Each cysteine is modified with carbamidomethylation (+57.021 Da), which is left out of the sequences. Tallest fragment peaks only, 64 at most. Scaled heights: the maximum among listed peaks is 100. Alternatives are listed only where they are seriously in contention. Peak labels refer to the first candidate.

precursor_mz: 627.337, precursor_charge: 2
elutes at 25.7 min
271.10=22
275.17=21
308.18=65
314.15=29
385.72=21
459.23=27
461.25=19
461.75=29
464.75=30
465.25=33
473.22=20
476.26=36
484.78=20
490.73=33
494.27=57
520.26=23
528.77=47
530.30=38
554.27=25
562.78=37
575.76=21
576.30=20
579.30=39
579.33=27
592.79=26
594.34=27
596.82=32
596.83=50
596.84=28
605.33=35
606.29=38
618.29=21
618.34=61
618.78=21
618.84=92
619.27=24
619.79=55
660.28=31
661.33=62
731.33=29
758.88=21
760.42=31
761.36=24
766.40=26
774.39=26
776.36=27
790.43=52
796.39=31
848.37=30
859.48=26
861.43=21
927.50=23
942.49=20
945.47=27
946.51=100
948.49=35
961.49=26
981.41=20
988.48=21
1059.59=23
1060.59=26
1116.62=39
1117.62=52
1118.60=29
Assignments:
530.30: y4
661.33: y5 +M
760.42: y6 +V
859.48: y7 +V
946.51: y8 +S
1059.59: y9 +L
1116.62: y10 +G
494.27: b5
464.75: y8-18^2
465.25: y8-17^2
476.26: b5-18
948.49: b9-18
618.34: parent-18^2
618.84: parent-17^2
1060.59: y9 isotope
1117.62: y10 isotope
Candidate: HGLSVVMNQLR
ID confidence: highly likely, 90%
Mods: none | Molecular formula: C53H92N18O15S | Calculated monoisotopic mass: 1252.6710 Da | Intensity explained: 35% | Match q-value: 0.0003 | Neutral mass: 1252.659 Da | Residues the ladder does not order: N8-R11

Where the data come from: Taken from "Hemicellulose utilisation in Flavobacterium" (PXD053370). The sample under study is from Flavobacterium sp. F52. Sample conditions: strain: DSM2064 (UW101); material: whole cells; medium: minimal A medium with xyloglucan. Protease used: trypsin. For these measurements the instrument was Orbitrap Fusion.